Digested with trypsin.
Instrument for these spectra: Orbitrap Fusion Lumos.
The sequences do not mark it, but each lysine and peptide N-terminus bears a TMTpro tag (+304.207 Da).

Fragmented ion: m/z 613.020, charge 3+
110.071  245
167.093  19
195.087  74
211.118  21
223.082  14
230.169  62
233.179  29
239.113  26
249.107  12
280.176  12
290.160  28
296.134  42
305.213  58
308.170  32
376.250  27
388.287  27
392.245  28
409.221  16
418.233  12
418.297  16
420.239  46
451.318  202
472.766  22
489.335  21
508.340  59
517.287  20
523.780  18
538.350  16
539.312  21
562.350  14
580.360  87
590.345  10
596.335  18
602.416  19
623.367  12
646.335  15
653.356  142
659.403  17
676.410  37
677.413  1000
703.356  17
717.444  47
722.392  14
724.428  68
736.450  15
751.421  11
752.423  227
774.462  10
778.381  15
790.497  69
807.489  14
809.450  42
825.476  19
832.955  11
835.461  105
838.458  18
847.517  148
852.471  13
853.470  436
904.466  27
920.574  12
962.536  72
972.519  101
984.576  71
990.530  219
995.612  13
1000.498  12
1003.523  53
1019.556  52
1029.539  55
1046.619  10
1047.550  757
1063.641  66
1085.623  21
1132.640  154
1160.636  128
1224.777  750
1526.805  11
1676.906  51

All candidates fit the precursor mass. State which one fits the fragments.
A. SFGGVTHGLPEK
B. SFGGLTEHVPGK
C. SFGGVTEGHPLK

Answer: A
Per candidate, the matched b and y ions number 16 for A, 6 for B and 9 for C.

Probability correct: 99%
Ion assignments: 110.07 (immonium H), 167.09 (internal HG-CO), 195.09 (internal HG), 211.12 (internal TH-CO), 239.11 (internal TH), 296.13 (internal THG), 305.21 (cleaved tag), 308.17 (internal HGL), 392.25 (b1), 409.22 (internal THGL), 451.32 (y1), 539.31 (b2), 562.35 (y2-H2O), 580.36 (y2), 596.34 (b3), 653.36 (b4), 659.40 (y3-H2O), 677.41 (y3), 724.43 (a5), 752.42 (b5), 790.50 (y4), 825.48 (a6), 835.46 (b6-H2O), 847.52 (y5), 853.47 (b6), 962.54 (a7), 972.52 (b7-H2O), 984.58 (y6), 990.53 (b7), 1019.56 (a8), 1029.54 (b8-H2O), 1047.55 (b8), 1085.62 (y7), 1132.64 (a9), 1160.64 (b9)